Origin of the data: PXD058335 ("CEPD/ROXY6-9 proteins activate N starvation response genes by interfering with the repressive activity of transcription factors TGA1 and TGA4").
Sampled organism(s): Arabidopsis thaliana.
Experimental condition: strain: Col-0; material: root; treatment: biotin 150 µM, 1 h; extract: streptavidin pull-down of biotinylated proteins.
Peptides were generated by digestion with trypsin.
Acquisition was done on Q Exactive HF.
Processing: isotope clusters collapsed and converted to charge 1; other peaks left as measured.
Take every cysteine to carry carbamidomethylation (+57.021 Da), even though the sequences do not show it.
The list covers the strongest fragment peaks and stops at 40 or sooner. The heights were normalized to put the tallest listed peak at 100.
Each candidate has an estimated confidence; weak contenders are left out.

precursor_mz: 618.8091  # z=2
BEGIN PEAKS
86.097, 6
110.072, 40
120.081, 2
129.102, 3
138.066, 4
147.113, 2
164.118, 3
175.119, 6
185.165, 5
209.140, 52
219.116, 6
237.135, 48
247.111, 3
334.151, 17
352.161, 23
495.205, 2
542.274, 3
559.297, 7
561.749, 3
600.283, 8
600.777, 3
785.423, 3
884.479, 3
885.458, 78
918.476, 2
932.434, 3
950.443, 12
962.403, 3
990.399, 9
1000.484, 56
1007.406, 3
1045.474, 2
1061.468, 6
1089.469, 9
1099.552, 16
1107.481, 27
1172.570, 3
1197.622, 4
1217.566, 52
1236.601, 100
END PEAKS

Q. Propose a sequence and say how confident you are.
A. HVDPTQPTWR
How sure: confident, 99%
Not ruled out: none

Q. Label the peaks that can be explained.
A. 110.072 is immonium H | 175.119 is y1 | 209.140 is a2 | 237.135 is b2 | 334.151 is b3-H2O | 352.161 is b3 | 542.274 is y4-NH3 | 559.297 is y4 | 885.458 is y7 | 1000.484 is y8 | 1045.474 is b9-NH3 | 1099.552 is y9

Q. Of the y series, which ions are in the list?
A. y1, y4, y7, y8 and y9.